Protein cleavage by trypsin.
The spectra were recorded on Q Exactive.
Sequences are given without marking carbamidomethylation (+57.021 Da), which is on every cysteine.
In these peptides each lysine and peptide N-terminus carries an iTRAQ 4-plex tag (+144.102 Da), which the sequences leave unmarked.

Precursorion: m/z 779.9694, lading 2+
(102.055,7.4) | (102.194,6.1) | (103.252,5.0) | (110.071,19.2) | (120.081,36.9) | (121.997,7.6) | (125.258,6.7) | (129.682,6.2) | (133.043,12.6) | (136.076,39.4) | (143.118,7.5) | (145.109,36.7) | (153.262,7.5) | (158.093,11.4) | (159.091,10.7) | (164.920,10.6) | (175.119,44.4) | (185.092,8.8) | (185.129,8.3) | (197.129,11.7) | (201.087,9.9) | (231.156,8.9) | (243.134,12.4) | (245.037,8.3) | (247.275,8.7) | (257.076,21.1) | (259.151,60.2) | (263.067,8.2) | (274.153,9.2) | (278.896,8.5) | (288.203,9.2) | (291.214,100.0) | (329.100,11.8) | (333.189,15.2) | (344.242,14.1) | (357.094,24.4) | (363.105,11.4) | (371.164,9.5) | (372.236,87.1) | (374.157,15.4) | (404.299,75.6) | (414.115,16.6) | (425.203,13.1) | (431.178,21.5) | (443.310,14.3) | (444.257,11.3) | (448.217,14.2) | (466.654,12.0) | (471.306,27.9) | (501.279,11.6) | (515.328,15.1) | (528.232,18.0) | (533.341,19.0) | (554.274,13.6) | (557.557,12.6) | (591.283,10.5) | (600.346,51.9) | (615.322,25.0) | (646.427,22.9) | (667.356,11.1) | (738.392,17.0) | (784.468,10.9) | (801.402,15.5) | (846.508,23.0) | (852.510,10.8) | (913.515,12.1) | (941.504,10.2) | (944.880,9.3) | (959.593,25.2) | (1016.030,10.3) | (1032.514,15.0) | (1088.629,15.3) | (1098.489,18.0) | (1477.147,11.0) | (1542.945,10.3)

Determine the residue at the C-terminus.
The residue is lysine (K).

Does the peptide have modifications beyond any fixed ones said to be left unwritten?
No modification to report.

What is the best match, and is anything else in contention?
NLVELAELELK, 99%

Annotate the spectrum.
imm(E) at 102.055, intact tag at 145.109, LA internal at 185.129, AE internal at 201.087, a1 at 231.156, EL internal at 243.134, b1 at 259.151, y1 at 291.214, a2 at 344.242, b2 at 372.236, y2 at 404.299, a3 at 443.310, b3 at 471.306, y3-H2O at 515.328, y3 at 533.341, b4 at 600.346, y4 at 646.427, b6 at 784.468, y6 at 846.508, b7 at 913.515, y7 at 959.593, y8 at 1088.629

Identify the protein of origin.
Sorting nexin-6 (Snx6, Q6P8X1), residues 376 to 386.

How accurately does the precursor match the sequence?
From the calculated m/z, 779.9683, an error of +1.3 ppm follows.